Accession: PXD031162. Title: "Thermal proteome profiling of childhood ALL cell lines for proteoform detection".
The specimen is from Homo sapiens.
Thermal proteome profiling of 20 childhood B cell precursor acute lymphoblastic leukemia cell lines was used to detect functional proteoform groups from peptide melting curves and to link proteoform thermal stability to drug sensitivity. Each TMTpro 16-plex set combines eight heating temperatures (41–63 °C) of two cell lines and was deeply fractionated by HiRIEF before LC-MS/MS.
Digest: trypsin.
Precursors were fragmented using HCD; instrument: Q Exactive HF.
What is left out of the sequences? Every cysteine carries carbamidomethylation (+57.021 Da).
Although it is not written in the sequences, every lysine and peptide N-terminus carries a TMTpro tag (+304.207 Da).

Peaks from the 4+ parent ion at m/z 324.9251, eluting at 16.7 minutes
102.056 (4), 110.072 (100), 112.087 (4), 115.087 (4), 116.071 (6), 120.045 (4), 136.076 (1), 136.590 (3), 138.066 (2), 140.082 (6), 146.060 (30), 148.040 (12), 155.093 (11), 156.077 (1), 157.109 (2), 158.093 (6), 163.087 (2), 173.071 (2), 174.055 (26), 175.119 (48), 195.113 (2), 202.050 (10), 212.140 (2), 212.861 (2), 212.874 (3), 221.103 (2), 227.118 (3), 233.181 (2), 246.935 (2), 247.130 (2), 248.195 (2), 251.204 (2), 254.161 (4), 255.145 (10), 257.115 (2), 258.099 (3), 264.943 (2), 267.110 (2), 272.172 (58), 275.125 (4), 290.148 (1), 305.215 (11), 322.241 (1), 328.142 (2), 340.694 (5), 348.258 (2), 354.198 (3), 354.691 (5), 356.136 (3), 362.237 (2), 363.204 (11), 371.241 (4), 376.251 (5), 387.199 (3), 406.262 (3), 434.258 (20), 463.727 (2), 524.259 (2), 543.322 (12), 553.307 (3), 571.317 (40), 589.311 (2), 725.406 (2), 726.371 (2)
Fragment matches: 175.119: y1 | 272.172: y2 | 136.590: y2++ | 371.241: y3 | 589.311: y4 | 726.371: y5 | 434.258: b1 | 571.317: b2 | 354.691: b3++ | 463.727: b4++ | 157.109: y1-H2O | 158.093: y1-NH3 | 254.161: y2-H2O | 255.145: y2-NH3 | 553.307: b2-H2O | 406.262: a1 | 543.322: a2 | 247.130: int. HH-CO | 275.125: int. HH | 328.142: int. HW(+31.99)-CO | 356.136: int. HW(+31.99) | 102.056: immonium E | 110.072: immonium H | 112.087: immonium R-NH3 | 305.215: intact tag
Best hit: EHHW(+31.99)VPR
Assignment confidence: fairly high, 90%
Chemical formula: C52[13C]7H86N16[15N]2O15
Error: +1.3 ppm
Backbone bonds with an ion: 6 of 6
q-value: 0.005
Protein match: Eukaryotic translation initiation factor 4 gamma 2 (EIF4G2, P78344)
Position in protein: 306-312
Protein's organism: Homo sapiens
Neutral mass: 1295.671 Da